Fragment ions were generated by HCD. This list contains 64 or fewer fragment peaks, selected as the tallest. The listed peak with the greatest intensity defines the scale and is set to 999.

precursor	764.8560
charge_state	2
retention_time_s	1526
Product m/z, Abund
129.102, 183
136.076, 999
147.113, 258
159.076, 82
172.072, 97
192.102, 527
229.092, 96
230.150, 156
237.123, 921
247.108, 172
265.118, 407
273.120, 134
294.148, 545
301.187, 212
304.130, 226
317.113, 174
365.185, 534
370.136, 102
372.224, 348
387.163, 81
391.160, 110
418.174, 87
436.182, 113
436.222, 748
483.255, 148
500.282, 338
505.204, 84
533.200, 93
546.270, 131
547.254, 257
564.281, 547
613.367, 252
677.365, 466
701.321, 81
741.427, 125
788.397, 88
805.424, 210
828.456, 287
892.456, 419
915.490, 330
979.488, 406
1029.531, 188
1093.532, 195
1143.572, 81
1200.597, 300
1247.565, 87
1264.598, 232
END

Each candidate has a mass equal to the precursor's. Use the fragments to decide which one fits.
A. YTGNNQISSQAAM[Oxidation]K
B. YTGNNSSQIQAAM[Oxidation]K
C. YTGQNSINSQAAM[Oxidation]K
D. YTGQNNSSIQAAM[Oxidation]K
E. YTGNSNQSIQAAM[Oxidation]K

Choice B (YTGNNSSQIQAAM[Oxidation]K).

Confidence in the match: 0.99
Assignments:
m/z 129.102: y1-H2O
m/z 136.076: imm(Y)
m/z 147.113: y1
m/z 159.076: internal TG
m/z 172.072: internal GN
m/z 229.092: internal NN
m/z 230.150: y2-CH4SO
m/z 237.123: a2
m/z 247.108: b2-H2O
m/z 265.118: b2
m/z 273.120: internal TGN
m/z 294.148: y2
m/z 301.187: y3-CH4SO
m/z 304.130: b3-H2O
m/z 365.185: y3
m/z 372.224: y4-CH4SO
m/z 387.163: internal TGNN
m/z 418.174: b4-H2O
m/z 436.182: b4
m/z 436.222: y4
m/z 500.282: y5-CH4SO
m/z 533.200: b5-NH3
m/z 547.254: y5-NH3
m/z 564.281: y5
m/z 613.367: y6-CH4SO
m/z 677.365: y6
m/z 741.427: y7-CH4SO
m/z 788.397: y7-NH3
m/z 805.424: y7
m/z 828.456: y8-CH4SO
m/z 892.456: y8
m/z 915.490: y9-CH4SO
m/z 979.488: y9
m/z 1029.531: y10-CH4SO
m/z 1093.532: y10
m/z 1143.572: y11-CH4SO
m/z 1200.597: y12-CH4SO
m/z 1247.565: y12-NH3
m/z 1264.598: y12